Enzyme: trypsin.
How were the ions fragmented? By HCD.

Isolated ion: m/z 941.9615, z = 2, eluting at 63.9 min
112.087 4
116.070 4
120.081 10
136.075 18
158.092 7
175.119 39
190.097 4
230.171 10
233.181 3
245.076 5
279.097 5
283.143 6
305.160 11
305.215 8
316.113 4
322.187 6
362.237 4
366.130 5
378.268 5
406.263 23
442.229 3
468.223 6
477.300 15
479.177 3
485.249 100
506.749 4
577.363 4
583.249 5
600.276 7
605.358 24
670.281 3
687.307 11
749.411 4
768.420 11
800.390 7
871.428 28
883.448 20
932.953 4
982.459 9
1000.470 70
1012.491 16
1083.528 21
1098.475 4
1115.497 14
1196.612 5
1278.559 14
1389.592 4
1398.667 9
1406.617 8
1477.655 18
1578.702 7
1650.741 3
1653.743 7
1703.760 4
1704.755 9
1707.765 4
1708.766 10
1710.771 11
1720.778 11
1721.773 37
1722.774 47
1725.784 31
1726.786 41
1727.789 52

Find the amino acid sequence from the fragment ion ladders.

Precursor record: m/z 941.9615 | charge 2+ | neutral mass 1881.908 Da.

In the y series, reading runs from the C-terminus and begins at water plus a proton (19.018):
y1 175.119: +156.101 = R
y2 322.187: +147.068 = F
y3 485.249: +163.062 = Y
y4 600.276: +115.027 = D
y5 687.307: +87.031 = S
y6 800.390: +113.083 = L/I
y7 871.428: +71.038 = A
y8 1000.470: +129.042 = E
y9 1115.497: +115.027 = D
y10 1278.559: +163.062 = Y
y11 1406.617: +128.058 = Q
y12 1477.655: +71.038 = A
Difference between MH+ and the last y ion: 405.26 = T with the terminal +304.21

Series: b; read from: N-terminus; start: a proton (1.007):
b1 406.263: +405.256 = T with the terminal +304.21
b2 477.300: +71.037 = A
b3 605.358: +128.058 = Q
b4 768.420: +163.062 = Y
b5 883.448: +115.028 = D
b6 1012.491: +129.043 = E
b7 1083.528: +71.037 = A
b8 1196.612: +113.084 = L/I
b10 1398.667: +202.055 = possibly D + S (order not shown)
End of the b ladder to MH+ - H2O: 466.24 = residues left unassigned

The matched peptide reads (+304.21)-TAQYDEAISDYFR and has a calculated mass of 1881.907 Da. The ladders do not distinguish L from I.

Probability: 0.99
Fragment ions: 175.119 [y1], 322.187 [y2], 485.249 [y3], 600.276 [y4], 687.307 [y5], 800.390 [y6], 871.428 [y7], 1000.470 [y8], 1115.497 [y9], 1278.559 [y10], 1406.617 [y11], 1477.655 [y12], 406.263 [b1], 477.300 [b2], 605.358 [b3], 768.420 [b4], 883.448 [b5], 1012.491 [b6], 1083.528 [b7], 1196.612 [b8], 1398.667 [b10], 158.092 [y1-NH3], 305.160 [y2-NH3], 468.223 [y3-NH3], 583.249 [y4-NH3], 670.281 [y5-NH3], 982.459 [y8-H2O], 1098.475 [y9-NH3], 1389.592 [y11-NH3], 378.268 [a1], 577.363 [a3], 932.953 [p-H2O²⁺], 245.076 [internal DE], 279.097 [internal YD], 316.113 [internal DEA], 366.130 [internal SDY], 479.177 [internal YDEA], 112.087 [immonium R-NH3], 120.081 [immonium F], 136.075 [immonium Y], 305.215 [whole tag]